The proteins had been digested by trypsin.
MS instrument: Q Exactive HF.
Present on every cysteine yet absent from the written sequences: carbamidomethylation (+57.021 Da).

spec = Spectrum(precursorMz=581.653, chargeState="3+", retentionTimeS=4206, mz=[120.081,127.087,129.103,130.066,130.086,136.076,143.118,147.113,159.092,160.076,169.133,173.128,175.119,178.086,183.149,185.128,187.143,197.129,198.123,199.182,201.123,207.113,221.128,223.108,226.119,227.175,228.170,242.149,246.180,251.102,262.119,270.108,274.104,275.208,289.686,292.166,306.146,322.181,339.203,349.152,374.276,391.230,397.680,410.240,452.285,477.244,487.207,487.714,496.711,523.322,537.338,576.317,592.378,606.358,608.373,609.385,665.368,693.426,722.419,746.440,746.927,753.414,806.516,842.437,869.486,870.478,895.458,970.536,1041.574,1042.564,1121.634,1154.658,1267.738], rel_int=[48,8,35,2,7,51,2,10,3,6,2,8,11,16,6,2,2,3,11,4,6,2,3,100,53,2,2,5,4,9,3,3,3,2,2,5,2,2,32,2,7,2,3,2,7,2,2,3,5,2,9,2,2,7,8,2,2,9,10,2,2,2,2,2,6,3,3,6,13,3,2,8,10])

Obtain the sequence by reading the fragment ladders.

Precursor m/z = 581.653, charge = 3+, neutral mass = 1741.937 Da.

y ladder from the C-terminus, baseline water + proton = 19.018:
y1 147.113: +128.095 = K
y2 246.180: +99.067 = V
y3 374.276: +128.096 = K
y4 537.338: +163.062 = Y
y5 608.373: +71.035 = A
y6 722.419: +114.046 = N
y7 869.486: +147.067 = F
y8 970.536: +101.050 = T
y9 1041.574: +71.038 = A
y10 1154.658: +113.084 = L/I
y11 1267.738: +113.080 = L/I
Interval from the last y ion to the full peptide (MH+): 475.21 = an open gap

These singly charged ions give only part of the sequence: <475.21>LLATFNAYKVK. Read L as L or I.

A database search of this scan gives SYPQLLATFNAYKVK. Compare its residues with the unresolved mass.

SYPQ accounts for the 475.21 gap (calc. 475.207).
Peptide mass: 1741.940 Da (calculated).

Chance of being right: 99%
Explained peaks:
120.081: imm(F)
129.103: y1-H2O
130.086: y1-NH3
136.076: imm(Y)
147.113: y1
185.128: int(LA)
198.123: int(PQ-CO)
223.108: a2
226.119: int(PQ)
227.175: int(LL)
228.170: y2-H2O
242.149: int(QL)
246.180: y2
251.102: b2
262.119: int(FN)
292.166: int(YK)
339.203: int(PQL)
349.152: int(NAY)
374.276: y3
391.230: int(YKV)
452.285: int(PQLL)
477.244: int(NAYK)
523.322: int(PQLLA)
537.338: y4
608.373: y5
722.419: y6
746.927: y13(2+)
869.486: y7
970.536: y8
1041.574: y9
1154.658: y10
1267.738: y11